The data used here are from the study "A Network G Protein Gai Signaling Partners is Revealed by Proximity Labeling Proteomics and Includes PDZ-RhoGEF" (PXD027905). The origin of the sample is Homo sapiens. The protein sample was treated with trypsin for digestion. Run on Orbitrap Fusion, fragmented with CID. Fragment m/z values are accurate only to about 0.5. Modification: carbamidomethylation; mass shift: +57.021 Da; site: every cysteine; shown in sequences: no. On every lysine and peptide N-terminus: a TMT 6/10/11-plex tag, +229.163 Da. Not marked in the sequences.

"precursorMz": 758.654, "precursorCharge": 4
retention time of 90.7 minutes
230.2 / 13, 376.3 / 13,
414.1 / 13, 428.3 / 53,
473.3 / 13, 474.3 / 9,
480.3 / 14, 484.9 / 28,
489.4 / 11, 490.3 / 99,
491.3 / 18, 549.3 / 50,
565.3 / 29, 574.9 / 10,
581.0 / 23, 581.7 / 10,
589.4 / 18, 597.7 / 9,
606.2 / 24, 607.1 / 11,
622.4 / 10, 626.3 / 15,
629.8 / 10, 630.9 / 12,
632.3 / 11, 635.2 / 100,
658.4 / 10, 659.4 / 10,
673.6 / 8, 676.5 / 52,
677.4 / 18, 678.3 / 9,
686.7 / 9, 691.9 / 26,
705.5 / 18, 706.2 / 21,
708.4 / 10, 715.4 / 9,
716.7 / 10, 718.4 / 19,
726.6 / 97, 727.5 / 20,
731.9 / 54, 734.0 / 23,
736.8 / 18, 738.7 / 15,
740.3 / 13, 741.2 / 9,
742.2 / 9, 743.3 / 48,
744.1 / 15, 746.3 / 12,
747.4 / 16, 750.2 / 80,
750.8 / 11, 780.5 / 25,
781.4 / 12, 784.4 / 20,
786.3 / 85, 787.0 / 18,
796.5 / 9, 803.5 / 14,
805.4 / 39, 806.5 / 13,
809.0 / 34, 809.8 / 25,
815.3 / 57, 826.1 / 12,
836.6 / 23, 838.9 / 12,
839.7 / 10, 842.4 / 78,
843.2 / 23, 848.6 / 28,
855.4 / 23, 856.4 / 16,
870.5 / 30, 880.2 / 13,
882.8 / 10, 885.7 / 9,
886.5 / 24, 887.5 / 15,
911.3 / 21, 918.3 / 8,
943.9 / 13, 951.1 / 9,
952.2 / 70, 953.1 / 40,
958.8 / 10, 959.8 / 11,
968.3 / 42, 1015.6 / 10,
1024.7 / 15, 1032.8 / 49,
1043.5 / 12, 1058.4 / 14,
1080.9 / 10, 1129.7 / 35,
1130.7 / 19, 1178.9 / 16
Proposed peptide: EETEHLENGNKYPNLESVNK (confidence 99%)
Formula: C123[13C]12H214N31[15N]3O44
Cleavages seen: 12 of 19
Protein match: Erbin (ERBIN, Q96RT1)
Observed mass: 3030.587 Da
Residues the ladder does not order: E1-E4, N8-N10, P13-L15
Annotation:
y1	376.3
b5++	428.3
y2-NH3	473.3
b6++	484.9
y2	490.3
y2 M+1	491.3
b7++	549.3
y3	589.4
b12+++ or b9++	635.2
y4-H2O	658.4
y4	676.5
y4 M+1	677.4
b10++	691.9
b4	718.4
y15+++	726.6
b15+++	743.3
b16+++	786.3
y5	805.4
y5 M+1	806.5
y17+++ or b17+++	815.3
b5	855.4
b5 M+1	856.4
b11++	870.5
b12++	952.2
y13++	968.3
y7-NH3	1015.6
y14++	1032.8
y8	1129.7
y8 M+1	1130.7
b16++	1178.9